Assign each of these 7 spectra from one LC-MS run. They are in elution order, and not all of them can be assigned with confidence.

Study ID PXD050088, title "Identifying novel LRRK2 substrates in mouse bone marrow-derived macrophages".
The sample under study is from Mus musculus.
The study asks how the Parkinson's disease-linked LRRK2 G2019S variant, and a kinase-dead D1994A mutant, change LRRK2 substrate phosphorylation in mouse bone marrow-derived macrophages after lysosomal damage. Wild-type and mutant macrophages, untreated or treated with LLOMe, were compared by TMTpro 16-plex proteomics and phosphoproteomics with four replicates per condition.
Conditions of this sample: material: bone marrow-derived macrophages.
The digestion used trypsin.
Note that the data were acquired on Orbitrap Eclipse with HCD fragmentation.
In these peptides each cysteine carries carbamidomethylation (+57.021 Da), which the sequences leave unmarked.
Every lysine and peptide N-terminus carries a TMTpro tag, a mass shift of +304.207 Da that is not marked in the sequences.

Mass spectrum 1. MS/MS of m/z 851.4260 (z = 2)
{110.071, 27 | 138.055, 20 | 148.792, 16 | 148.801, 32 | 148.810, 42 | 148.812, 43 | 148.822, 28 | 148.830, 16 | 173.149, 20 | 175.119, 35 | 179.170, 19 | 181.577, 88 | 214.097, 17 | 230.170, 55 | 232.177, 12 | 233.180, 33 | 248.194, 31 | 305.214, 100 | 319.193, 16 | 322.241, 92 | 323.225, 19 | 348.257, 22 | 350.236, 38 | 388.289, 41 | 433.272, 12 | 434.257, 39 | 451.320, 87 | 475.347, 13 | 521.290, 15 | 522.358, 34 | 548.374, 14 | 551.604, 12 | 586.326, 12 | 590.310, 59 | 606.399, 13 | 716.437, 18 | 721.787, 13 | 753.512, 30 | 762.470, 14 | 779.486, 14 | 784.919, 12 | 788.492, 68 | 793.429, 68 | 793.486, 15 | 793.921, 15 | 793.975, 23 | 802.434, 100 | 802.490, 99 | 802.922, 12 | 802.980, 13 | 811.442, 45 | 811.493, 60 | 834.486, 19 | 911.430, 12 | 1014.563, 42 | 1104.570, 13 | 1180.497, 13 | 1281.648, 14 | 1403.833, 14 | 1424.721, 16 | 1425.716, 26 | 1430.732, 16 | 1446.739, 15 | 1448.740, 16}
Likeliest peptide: ESS[Phospho]PSNGHAK (very strong, 98%)
Explained intensity: 27%
Taxon: Mus musculus
Annotated peaks: 110.07 -> H immonium, 305.21 -> tag ion, 434.26 -> b1, 451.32 -> y1, 521.29 -> b2, 522.36 -> y2, 590.31 -> b3-H3PO4, 716.44 -> y4, 802.43 -> p-H3PO4++, 1014.56 -> y7, 1180.50 -> b8

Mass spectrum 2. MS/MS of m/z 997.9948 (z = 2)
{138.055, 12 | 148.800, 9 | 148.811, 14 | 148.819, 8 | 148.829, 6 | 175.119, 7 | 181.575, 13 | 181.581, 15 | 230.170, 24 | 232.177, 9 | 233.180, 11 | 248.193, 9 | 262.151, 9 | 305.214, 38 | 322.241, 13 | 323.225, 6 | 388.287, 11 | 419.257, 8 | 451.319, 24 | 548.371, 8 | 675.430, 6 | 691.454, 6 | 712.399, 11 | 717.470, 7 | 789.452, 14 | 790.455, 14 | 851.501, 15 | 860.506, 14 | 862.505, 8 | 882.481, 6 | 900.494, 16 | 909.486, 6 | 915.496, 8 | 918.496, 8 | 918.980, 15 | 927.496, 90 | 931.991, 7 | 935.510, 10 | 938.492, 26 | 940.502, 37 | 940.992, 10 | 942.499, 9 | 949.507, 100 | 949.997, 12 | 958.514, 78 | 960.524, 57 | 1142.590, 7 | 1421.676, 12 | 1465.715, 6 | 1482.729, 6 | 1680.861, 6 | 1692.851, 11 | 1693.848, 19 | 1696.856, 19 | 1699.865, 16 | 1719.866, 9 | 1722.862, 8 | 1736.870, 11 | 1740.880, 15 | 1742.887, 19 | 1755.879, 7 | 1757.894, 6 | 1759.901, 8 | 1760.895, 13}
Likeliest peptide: NVRDTS[Phospho]PETCK (moderate, 70%) or NVRDT[Phospho]SPETCK (very weak, 20%)
The fragments leave the site open.
Taxon: Mus musculus
Annotated peaks (top candidate): 305.21 -> tag ion, 419.26 -> b1, 451.32 -> y1, 712.40 -> y3, 789.45 -> b4, 790.46 -> b4 isotope, 938.49 -> y5

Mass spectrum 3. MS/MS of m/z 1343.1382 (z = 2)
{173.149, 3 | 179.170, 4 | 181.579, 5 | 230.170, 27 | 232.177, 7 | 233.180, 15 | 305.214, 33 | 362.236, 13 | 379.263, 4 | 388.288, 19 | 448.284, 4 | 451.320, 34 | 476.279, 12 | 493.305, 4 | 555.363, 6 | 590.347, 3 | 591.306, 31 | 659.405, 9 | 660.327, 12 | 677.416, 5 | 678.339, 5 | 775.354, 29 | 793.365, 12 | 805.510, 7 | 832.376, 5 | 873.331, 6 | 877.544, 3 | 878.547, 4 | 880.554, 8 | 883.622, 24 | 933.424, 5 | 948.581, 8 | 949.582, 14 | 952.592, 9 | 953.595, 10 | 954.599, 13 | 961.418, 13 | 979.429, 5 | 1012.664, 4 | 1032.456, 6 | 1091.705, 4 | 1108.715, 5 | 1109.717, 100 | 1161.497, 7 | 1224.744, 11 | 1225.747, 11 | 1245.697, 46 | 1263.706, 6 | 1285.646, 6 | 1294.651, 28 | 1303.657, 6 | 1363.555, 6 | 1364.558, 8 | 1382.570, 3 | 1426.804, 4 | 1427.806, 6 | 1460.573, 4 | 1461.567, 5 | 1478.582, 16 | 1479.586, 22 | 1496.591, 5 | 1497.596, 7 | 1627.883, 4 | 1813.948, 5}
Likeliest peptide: GNDS[Phospho]DGEAESDDPEKK (very strong, 98%)
Explained intensity: 56%
Taxon: Mus musculus
Annotated peaks: 305.21 -> tag ion, 362.24 -> b1, 448.28 -> a2, 451.32 -> y1, 476.28 -> b2, 591.31 -> b3, 659.41 -> internal PEK, 660.33 -> b4-H3PO4, 775.35 -> b5-H3PO4, 832.38 -> b6-H3PO4, 873.33 -> b5, 883.62 -> y2, 961.42 -> b7-H3PO4, 1012.66 -> y3, 1032.46 -> b8-H3PO4, 1091.71 -> y4-H2O, 1109.72 -> y4, 1161.50 -> b9-H3PO4, 1224.74 -> y5, 1225.75 -> y5 isotope, 1363.56 -> b11-H3PO4, 1364.56 -> b11-H3PO4 isotope, 1426.80 -> y7, 1427.81 -> y7 isotope, 1478.58 -> b12-H3PO4, 1479.59 -> b12-H3PO4 isotope

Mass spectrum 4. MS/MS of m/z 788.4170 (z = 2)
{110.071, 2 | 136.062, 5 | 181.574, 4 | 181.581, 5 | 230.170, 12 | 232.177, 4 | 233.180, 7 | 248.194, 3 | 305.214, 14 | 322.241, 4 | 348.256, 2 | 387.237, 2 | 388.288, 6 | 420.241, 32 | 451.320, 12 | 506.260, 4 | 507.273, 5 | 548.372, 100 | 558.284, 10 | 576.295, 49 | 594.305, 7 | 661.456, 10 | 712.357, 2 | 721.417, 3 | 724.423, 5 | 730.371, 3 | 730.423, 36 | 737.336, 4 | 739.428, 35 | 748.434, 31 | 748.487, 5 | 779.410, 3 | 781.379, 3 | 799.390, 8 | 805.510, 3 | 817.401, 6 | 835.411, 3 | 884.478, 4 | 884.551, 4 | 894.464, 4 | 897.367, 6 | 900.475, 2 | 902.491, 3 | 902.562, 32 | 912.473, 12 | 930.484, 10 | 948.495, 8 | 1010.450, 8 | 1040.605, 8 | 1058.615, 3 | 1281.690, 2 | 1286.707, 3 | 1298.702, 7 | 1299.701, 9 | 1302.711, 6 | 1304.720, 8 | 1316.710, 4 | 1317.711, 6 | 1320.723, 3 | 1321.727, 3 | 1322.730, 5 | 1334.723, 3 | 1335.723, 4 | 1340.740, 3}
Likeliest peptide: DSS[Phospho]PGSLPK (very strong, 99%)
Explained intensity: 54%
Taxon: Mus musculus
Annotated peaks: 305.21 -> tag ion, 420.24 -> b1, 451.32 -> y1, 507.27 -> b2, 548.37 -> y2, 576.30 -> b3-H3PO4, 661.46 -> y3, 730.37 -> b5-H3PO4, 739.43 -> p-H3PO4++, 748.49 -> y4, 779.41 -> p-H2O++, 805.51 -> y5, 817.40 -> b6-H3PO4, 884.55 -> y6-H2O, 897.37 -> b6-H2O, 902.56 -> y6, 930.48 -> b7-H3PO4, 1010.45 -> b7-H2O, 1058.62 -> y8-H3PO4

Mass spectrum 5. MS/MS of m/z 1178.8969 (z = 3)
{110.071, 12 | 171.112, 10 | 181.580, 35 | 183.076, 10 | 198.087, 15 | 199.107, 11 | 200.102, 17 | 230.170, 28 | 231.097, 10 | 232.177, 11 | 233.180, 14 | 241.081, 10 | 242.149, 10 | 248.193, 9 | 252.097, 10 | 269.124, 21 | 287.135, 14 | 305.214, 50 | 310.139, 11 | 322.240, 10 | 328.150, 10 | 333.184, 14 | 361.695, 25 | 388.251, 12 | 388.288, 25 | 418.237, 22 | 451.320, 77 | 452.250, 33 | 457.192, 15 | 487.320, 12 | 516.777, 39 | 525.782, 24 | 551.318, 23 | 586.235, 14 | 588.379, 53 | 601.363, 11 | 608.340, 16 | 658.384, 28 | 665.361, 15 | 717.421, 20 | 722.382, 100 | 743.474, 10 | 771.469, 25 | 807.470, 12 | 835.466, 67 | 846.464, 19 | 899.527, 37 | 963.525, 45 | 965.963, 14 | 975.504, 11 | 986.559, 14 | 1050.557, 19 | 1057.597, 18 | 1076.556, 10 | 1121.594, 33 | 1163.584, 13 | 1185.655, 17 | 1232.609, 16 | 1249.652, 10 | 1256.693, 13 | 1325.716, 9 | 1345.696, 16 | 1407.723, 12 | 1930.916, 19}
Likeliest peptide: M[Oxidation]VGGGLQSAQASVPTEEELS[Phospho]STEEEHK (strong, 95%)
Explained intensity: 75%
Taxon: Mus musculus
Annotated peaks: 110.07 -> H immonium, 171.11 -> internal GL, 199.11 -> internal PT, 200.10 -> internal AQ, 231.10 -> internal TE, 242.15 -> internal LQ, 269.12 -> internal QSA-H2O, 287.14 -> internal QSA, 305.21 -> tag ion, 310.14 -> internal PTE-H2O, 328.15 -> internal PTE, 451.32 -> y1, 452.25 -> b1, 457.19 -> internal PTEE, 487.32 -> b2-CH4SO, 551.32 -> b2, 586.24 -> internal PTEEE, 588.38 -> y2, 601.36 -> b4-CH4SO, 608.34 -> b3, 658.38 -> b5-CH4SO, 665.36 -> b4, 717.42 -> y3, 722.38 -> b5, 771.47 -> b6-CH4SO, 807.47 -> a6, 835.47 -> b6, 846.46 -> y4, 899.53 -> b7-CH4SO, 963.53 -> b7, 965.96 -> y14-H3PO4++, 975.50 -> y5, 986.56 -> b8-CH4SO, 1050.56 -> b8, 1057.60 -> b9-CH4SO, 1076.56 -> y6, 1121.59 -> b9, 1163.58 -> y7, 1185.66 -> b10-CH4SO, 1249.65 -> b10, 1256.69 -> b11-CH4SO, 1345.70 -> y9-H3PO4, 1407.72 -> b12, 1930.92 -> y14-H3PO4

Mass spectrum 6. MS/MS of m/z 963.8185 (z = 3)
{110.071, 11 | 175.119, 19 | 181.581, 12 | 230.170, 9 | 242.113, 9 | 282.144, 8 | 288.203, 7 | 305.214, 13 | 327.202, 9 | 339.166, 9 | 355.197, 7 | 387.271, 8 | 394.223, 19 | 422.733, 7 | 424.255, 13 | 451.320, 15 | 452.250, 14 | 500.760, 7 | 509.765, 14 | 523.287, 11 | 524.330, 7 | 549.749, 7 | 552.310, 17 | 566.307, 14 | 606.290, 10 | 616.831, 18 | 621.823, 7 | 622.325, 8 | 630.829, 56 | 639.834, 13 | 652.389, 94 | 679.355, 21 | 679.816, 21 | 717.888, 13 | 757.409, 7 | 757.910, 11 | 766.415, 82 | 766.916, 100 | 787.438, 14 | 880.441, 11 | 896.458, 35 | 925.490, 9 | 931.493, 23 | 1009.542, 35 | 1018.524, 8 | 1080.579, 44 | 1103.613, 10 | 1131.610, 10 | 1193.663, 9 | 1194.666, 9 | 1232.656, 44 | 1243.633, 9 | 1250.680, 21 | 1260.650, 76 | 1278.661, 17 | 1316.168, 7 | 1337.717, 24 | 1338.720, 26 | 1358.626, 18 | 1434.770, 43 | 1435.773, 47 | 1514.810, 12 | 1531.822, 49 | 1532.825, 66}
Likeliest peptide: RQES[Phospho]GSSLEPPSGLALEDGAHVLR (very strong, 98%)
Explained intensity: 82%
Taxon: Mus musculus
Annotated peaks: 110.07 -> H immonium, 175.12 -> y1, 242.11 -> internal PSG, 282.14 -> internal PPS, 288.20 -> y2, 305.21 -> tag ion, 339.17 -> internal PPSG, 355.20 -> internal PSGL, 387.27 -> y3, 394.22 -> b4-H3PO4++, 422.73 -> b5-H3PO4++, 452.25 -> internal PPSGL, 509.77 -> b7-H3PO4++, 523.29 -> internal PPSGLA, 524.33 -> y4, 549.75 -> b7-H2O++, 566.31 -> b8-H3PO4++, 606.29 -> b8-H2O++, 630.83 -> b9-H3PO4++, 652.39 -> y6, 679.36 -> b10-H3PO4++, 679.82 -> b9++, 717.89 -> y14++, 757.41 -> y15-H2O++, 757.91 -> y15-H2O++ isotope, 766.42 -> y15++, 766.92 -> y15++ isotope, 787.44 -> b4-H3PO4, 896.46 -> y8, 931.49 -> b6-H3PO4, 1009.54 -> y9, 1018.52 -> b7-H3PO4, 1080.58 -> y10, 1131.61 -> b8-H3PO4, 1193.66 -> y11, 1194.67 -> y11 isotope, 1250.68 -> y12, 1260.65 -> b9-H3PO4, 1337.72 -> y13, 1338.72 -> y13 isotope, 1358.63 -> b9, 1434.77 -> y14, 1435.77 -> y14 isotope, 1531.82 -> y15, 1532.83 -> y15 isotope

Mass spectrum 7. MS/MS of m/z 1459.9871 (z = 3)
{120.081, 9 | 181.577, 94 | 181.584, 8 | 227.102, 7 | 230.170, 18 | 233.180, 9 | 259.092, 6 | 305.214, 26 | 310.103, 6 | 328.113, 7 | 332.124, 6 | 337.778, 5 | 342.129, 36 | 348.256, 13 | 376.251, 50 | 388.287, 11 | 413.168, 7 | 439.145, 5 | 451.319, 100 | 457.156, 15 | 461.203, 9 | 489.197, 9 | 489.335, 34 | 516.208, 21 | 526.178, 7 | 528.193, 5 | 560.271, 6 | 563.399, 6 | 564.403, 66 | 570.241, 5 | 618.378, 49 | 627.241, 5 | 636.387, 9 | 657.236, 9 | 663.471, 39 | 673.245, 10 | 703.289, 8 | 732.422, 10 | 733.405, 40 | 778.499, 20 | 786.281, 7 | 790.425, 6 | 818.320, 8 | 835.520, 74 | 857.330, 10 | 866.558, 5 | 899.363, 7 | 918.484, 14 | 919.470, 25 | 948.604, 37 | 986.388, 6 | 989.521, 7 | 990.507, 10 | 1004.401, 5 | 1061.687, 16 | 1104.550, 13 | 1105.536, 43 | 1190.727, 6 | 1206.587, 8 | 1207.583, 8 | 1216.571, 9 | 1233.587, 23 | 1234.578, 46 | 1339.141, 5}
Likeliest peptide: ALENGEADEPS[Phospho]FSDPEDFVDDVS[Phospho]EEELLGDVLK (weak, 45%) or ALENGEADEPS[Phospho]FS[Phospho]DPEDFVDDVSEEELLGDVLK (very weak, 30%) or ALENGEADEPSFS[Phospho]DPEDFVDDVS[Phospho]EEELLGDVLK (very weak, 25%)
The fragments leave the site open.
Taxon: Mus musculus
Annotated peaks (top candidate): 120.08 -> F immonium, 227.10 -> internal EP, 259.09 -> internal EE, 305.21 -> tag ion, 342.13 -> internal DEP, 348.26 -> a1, 376.25 -> b1, 413.17 -> internal ADEP, 451.32 -> y1, 457.16 -> internal DPED, 489.20 -> internal PEDF, 489.34 -> b2, 564.40 -> y2, 618.38 -> b3, 663.47 -> y3, 703.29 -> internal PEDFVD, 732.42 -> b4, 778.50 -> y4, 835.52 -> y5, 918.48 -> b6, 948.60 -> y6, 989.52 -> b7, 1061.69 -> y7, 1104.55 -> b8, 1190.73 -> y8, 1216.57 -> b9-NH3, 1233.59 -> b9